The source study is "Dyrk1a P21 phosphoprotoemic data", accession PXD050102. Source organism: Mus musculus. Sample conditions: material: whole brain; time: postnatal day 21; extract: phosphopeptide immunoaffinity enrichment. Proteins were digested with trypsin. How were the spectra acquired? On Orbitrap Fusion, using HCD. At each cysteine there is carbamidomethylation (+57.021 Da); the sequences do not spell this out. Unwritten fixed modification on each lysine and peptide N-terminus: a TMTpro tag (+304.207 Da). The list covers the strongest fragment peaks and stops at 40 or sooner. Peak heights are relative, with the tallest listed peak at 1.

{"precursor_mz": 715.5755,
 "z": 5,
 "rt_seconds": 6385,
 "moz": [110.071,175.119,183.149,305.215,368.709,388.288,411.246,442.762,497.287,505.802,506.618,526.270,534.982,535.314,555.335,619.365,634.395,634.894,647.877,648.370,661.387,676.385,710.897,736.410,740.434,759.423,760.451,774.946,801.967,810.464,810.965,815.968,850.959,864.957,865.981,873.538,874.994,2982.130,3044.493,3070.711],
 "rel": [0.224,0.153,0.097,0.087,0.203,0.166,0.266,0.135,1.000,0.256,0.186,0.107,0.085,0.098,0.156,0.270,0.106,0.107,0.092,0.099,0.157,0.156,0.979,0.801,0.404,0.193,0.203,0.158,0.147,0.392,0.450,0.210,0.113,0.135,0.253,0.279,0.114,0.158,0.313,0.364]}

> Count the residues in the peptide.
Its length is 26 residues.

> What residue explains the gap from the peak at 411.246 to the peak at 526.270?
The residue mass of aspartate (D) is 115.027, which matches the gap of 115.024.

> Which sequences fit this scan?
LQDVIHVQGGS[Phospho]PLQAS[Phospho]PDKVPLDVHR, very strong

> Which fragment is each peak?
497.29 → b6-NH3^2+
710.90 → b11-H3PO4^2+
736.41 → y6
810.97 → y12-H3PO4^2+ M+1
740.43 → y10^2+
810.46 → y12-H3PO4^2+
873.54 → b5
619.37 → b8^2+
411.25 → y3
505.80 → b6^2+
110.07 → H immonium
815.97 → b13-H3PO4^2+
760.45 → b4
368.71 → y6^2+
759.42 → b12-H3PO4^2+
774.95 → y11-H3PO4^2+
661.39 → b3
555.34 → b7^2+
676.39 → b10^2+
175.12 → y1
864.96 → b13^2+
634.89 → y8^2+ M+1
526.27 → y4
634.40 → y8^2+
647.88 → b9^2+
305.22 → tag ion